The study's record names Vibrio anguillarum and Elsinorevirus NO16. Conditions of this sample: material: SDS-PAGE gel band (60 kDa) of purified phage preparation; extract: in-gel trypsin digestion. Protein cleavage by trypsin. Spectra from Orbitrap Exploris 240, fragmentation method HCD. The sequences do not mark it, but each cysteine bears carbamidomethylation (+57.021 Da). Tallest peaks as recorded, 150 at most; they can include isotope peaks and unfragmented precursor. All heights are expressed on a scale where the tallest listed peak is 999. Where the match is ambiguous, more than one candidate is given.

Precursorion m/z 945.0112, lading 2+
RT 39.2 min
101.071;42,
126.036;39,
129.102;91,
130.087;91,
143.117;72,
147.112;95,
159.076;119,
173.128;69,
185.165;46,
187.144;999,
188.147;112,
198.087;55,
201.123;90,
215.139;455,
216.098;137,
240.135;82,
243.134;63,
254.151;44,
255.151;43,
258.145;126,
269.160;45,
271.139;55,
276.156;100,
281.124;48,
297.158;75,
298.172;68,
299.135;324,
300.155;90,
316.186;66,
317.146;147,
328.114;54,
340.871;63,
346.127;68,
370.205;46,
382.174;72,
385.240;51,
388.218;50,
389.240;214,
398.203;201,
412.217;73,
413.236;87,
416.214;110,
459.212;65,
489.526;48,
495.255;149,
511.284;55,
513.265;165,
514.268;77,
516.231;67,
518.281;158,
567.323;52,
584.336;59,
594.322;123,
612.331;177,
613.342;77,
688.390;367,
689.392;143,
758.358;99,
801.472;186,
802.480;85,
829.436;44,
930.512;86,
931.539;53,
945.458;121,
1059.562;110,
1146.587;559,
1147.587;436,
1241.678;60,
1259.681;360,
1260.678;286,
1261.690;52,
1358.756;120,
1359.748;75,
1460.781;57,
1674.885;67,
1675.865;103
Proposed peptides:
1. TLTGGTVISEEIGLELEK [99%]
Elemental formula: C82H141N19O31; Monoisotopic mass: 1888.0041 Da; Error: +2.0 ppm; Observed mass: 1888.008 Da; Order taken from the database: T1-L2, G4-T6, G13-L14
Peak annotations:
mz,ion
129.102,y1-H2O
130.087,y1-NH3
147.112,y1
159.076,int(TG)
173.128,int(TV-CO)
187.144,a2
188.147,a2 iso1
198.087,int(TGG-H2O)
201.123,int(TV)
215.139,b2
216.098,int(TGG)
243.134,int(EI)
258.145,y2-H2O
276.156,y2
298.172,b3-H2O
300.155,int(EIG)
316.186,b3
317.146,int(TGGT)
328.114,int(SEE-H2O)
346.127,int(SEE)
389.240,y3
412.217,b5-H2O
413.236,int(EIGL)
459.212,int(ISEE)
513.265,b6-H2O
514.268,b6-H2O iso1
518.281,y4
612.331,b7-H2O
688.390,y6
689.392,y6 iso1
801.472,y7
802.480,y7 iso1
829.436,y16-NH3(2+)
930.512,y8
1059.562,y9
1146.587,y10
1147.587,y10 iso1
1241.678,y11-H2O
1259.681,y11
1260.678,y11 iso1
1261.690,y11 iso2
1358.756,y12
1359.748,y12 iso1
1674.885,y16